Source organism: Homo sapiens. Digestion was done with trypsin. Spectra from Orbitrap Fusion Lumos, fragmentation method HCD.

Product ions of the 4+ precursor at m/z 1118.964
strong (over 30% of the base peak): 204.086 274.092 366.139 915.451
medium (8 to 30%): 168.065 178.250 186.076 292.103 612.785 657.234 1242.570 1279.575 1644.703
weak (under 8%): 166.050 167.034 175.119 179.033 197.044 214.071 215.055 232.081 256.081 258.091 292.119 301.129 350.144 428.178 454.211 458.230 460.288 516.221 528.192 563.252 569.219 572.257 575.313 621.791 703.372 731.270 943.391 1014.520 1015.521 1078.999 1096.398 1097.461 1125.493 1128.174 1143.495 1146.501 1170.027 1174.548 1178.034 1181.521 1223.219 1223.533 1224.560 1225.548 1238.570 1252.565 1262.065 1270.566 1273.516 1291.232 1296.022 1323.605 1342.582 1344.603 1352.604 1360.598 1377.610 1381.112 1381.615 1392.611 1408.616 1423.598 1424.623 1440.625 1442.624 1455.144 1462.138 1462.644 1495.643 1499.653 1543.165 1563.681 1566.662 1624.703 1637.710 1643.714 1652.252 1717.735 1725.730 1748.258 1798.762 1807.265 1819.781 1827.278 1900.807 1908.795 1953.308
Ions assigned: 168.065 (oxonium HexNAc-2H2O) | 175.119 (y1) | 186.076 (oxonium HexNAc-H2O) | 204.086 (oxonium HexNAc) | 366.139 (oxonium HexHexNAc) | 458.230 (y8++) | 460.288 (y4) | 528.192 (oxonium Hex2HexNAc) | 575.313 (y5) | 703.372 (y6) | 915.451 (y8) | 1014.520 (y9) | 1015.521 (y9 isotope) | 1174.548 (y10) | 1178.034 (Y0++) | 1181.521 (b11) | 1279.575 (Y1++) | 1352.604 (Y1+Fuc++) | 1381.112 (Y2++) | 1381.615 (Y2++ isotope) | 1408.616 (y12) | 1423.598 (b13-NH3) | 1440.625 (b13) | 1462.138 (Y3++) | 1462.644 (Y3++ isotope) | 1495.643 (y13) | 1543.165 (Y4++)
Top hit: GLTFQQNASSM[+15.9949]C[+57.0215]VPDQDTAIR, glycosylated (about 2118 Da of glycan, composition uncertain)
Probability: 90%
Close rivals: -